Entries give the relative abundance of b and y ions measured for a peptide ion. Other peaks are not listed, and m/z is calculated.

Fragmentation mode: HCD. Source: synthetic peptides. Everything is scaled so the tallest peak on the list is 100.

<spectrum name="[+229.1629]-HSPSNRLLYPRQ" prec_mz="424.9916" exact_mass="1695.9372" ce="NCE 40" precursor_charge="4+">
<mz_array>789.462 676.378 622.349 573.823 567.833 563.294 551.314 530.307 511.291 473.285 454.749 454.261 400.230 367.229 341.196 303.502 303.178 227.634 200.619 184.118 147.076</mz_array>
<intensity_array>13.0 14.0 26.0 41.0 4.0 24.0 8.0 11.0 8.0 2.0 19.0 26.0 43.0 100.0 2.0 4.0 7.0 12.0 2.0 47.0 11.0</intensity_array>
<ion>"y6" "y5" "y10^2" "y9^2" "b8^2" "y4" "b3" "y8^2" "b7^2" "y7^2" "b6^2" "b2" "y3" "b1" "b7^3" "b6^3" "y2" "b2^2" "y3^2" "b1^2" "y1"</ion>
</spectrum>

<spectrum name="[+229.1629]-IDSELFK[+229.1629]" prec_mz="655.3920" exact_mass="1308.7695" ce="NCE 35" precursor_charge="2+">
<mz_array>934.508 787.440 765.471 674.356 636.428 545.313 523.344 376.276 343.254</mz_array>
<intensity_array>25.0 42.0 63.0 47.0 29.0 100.0 49.0 79.0 6.0</intensity_array>
<ion>"b6" "b5" "y4" "b4" "y3" "b3" "y2" "y1" "b1"</ion>
</spectrum>

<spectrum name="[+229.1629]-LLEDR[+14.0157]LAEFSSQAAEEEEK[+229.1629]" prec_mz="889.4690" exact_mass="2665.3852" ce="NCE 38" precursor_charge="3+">
<mz_array>1483.711 1336.643 1330.757 1249.611 1183.688 1162.579 1081.544 1041.513 1034.520 1017.023 984.000 963.483 952.502 892.446 887.980 852.462 816.943 763.404 752.914 709.398 700.408 665.882 634.361 592.348 585.381 527.827 505.318 492.308 456.338 435.766 376.276 343.254</mz_array>
<intensity_array>5.0 9.0 5.0 10.0 8.0 10.0 5.0 4.0 40.0 7.0 15.0 59.0 17.0 53.0 27.0 39.0 51.0 66.0 16.0 16.0 50.0 15.0 67.0 33.0 30.0 5.0 72.0 3.0 23.0 16.0 100.0 48.0</intensity_array>
<ion>"y11" "y10" "b9" "y9" "b8" "y8" "b17^2" "y16^2" "y7" "b16^2" "y15^2" "y6" "b15^2" "y5" "b14^2" "b13^2" "b12^2" "y4" "b11^2" "b10^2" "b4" "b9^2" "y3" "b8^2" "b3" "b7^2" "y2" "b6^2" "b2" "b5^2" "y1" "b1"</ion>
</spectrum>

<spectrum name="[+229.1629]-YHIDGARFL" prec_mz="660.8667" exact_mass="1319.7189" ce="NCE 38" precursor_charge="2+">
<mz_array>928.500 886.462 815.425 791.441 758.403 678.357 643.377 595.319 563.330 530.292 521.785 506.309 464.754 443.735 435.271 408.216 393.234 379.705 279.170 132.102</mz_array>
<intensity_array>18.0 6.0 8.0 11.0 45.0 14.0 15.0 2.0 100.0 36.0 20.0 1.0 5.0 5.0 2.0 17.0 39.0 7.0 8.0 2.0</intensity_array>
<ion>"y8" "b6" "b5" "y7" "b4" "y6" "b3" "b8^2" "y5" "b2" "b7^2" "y4" "y8^2" "b6^2" "y3" "b5^2" "b1" "b4^2" "y2" "y1"</ion>
</spectrum>

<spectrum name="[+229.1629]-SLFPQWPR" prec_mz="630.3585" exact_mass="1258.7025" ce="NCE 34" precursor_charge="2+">
<mz_array>988.545 943.515 830.431 802.466 683.362 674.407 586.310 577.355 458.251 430.286 317.202 272.172 175.119</mz_array>
<intensity_array>19.0 18.0 21.0 64.0 49.0 3.0 3.0 100.0 10.0 45.0 38.0 34.0 16.0</intensity_array>
<ion>"b6" "y7" "y6" "b5" "y5" "b4" "y4" "b3" "y3" "b2" "b1" "y2" "y1"</ion>
</spectrum>

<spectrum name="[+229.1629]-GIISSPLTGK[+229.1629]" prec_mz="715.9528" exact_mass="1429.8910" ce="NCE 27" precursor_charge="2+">
<mz_array>1031.630 998.608 918.546 897.561 831.514 744.482 687.424 600.392 534.345 513.360 433.297 400.276 376.276 287.192</mz_array>
<intensity_array>58.0 20.0 77.0 13.0 43.0 94.0 100.0 42.0 17.0 78.0 35.0 83.0 22.0 13.0</intensity_array>
<ion>"y8" "b8" "y7" "b7" "y6" "y5" "b5" "b4" "y3" "b3" "y2" "b2" "y1" "b1"</ion>
</spectrum>

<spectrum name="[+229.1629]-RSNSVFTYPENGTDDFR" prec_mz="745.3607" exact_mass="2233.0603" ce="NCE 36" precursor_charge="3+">
<mz_array>1461.628 1314.560 1213.512 1184.626 1050.449 1030.482 1021.563 956.947 953.396 920.515 899.434 824.353 773.447 762.886 710.310 705.864 674.378 653.289 641.343 607.260 592.817 587.346 552.241 525.728 511.285 460.761 437.214 387.227 386.271 337.693 322.187 294.177 175.119</mz_array>
<intensity_array>2.0 6.0 8.0 12.0 76.0 1.0 19.0 4.0 20.0 11.0 2.0 29.0 14.0 2.0 13.0 4.0 6.0 3.0 2.0 2.0 16.0 1.0 3.0 12.0 46.0 34.0 17.0 19.0 3.0 15.0 100.0 2.0 16.0</intensity_array>
<ion>"y12" "y11" "y10" "b8" "y9" "b16^2" "b7" "b15^2" "y8" "b6" "b14^2" "y7" "b5" "b11^2" "y6" "b10^2" "b4" "y5" "b9^2" "y10^2" "b8^2" "b3" "y4" "y9^2" "b7^2" "b6^2" "y3" "b5^2" "b1" "b4^2" "y2" "b3^2" "y1"</ion>
</spectrum>

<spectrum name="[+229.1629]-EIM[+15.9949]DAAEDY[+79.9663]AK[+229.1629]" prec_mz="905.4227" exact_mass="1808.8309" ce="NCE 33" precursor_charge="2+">
<mz_array>1451.633 1434.570 1338.549 1191.513 1120.503 1076.486 1005.449 934.412 876.433 805.369 734.359 690.343 619.332 472.297 447.313 376.276 359.213</mz_array>
<intensity_array>4.0 3.0 6.0 13.0 15.0 59.0 32.0 7.0 13.0 41.0 59.0 74.0 13.0 69.0 24.0 74.0 100.0</intensity_array>
<ion>"y10" "b10" "y9" "y8" "b8" "y7" "y6" "y5" "b6" "y4" "b4" "y3" "b3" "b2" "y2" "y1" "b1"</ion>
</spectrum>

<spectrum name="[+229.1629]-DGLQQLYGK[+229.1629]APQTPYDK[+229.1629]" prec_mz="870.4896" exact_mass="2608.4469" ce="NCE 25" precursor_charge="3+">
<mz_array>1148.615 1133.136 1117.597 1077.578 1048.083 1047.567 984.054 930.025 920.024 884.504 879.501 863.482 852.466 781.951 771.420 766.945 753.440 751.419 731.427 643.361 539.293 515.303 376.276 345.197</mz_array>
<intensity_array>11.0 18.0 53.0 49.0 10.0 9.0 9.0 34.0 8.0 8.0 17.0 11.0 16.0 14.0 5.0 100.0 7.0 34.0 32.0 6.0 13.0 5.0 42.0 12.0</intensity_array>
<ion>"y8" "y16^2" "b16^2" "y7" "y14^2" "b7" "y13^2" "b13^2" "y12^2" "b6" "b12^2" "y11^2" "y5" "y10^2" "b5" "b10^2" "y9^2" "y4" "b9^2" "b4" "y7^2" "b3" "y1" "b1"</ion>
</spectrum>

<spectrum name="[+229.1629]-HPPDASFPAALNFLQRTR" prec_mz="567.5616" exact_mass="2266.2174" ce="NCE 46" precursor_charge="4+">
<mz_array>934.522 918.486 854.456 853.952 834.431 820.479 796.439 760.920 747.399 717.404 676.362 673.410 643.870 595.344 561.335 560.326 559.825 524.307 491.253 467.764 464.282 432.268 417.719 410.743 374.203 367.229 338.684 276.167 232.645 184.118 175.119</mz_array>
<intensity_array>2.0 6.0 1.0 1.0 1.0 2.0 3.0 3.0 3.0 2.0 7.0 2.0 21.0 15.0 1.0 8.0 11.0 5.0 1.0 3.0 7.0 1.0 3.0 2.0 8.0 100.0 40.0 5.0 4.0 4.0 14.0</intensity_array>
<ion>"y7" "b15^2" "b14^2" "y15^2" "b6" "y6" "y14^2" "y13^2" "b5" "y12^2" "b4" "y5" "y11^2" "y10^2" "b3" "y4" "y9^2" "y8^2" "b7^2" "y7^2" "b2" "y3" "b6^2" "y6^2" "b5^2" "b1" "b4^2" "y2" "b2^2" "b1^2" "y1"</ion>
</spectrum>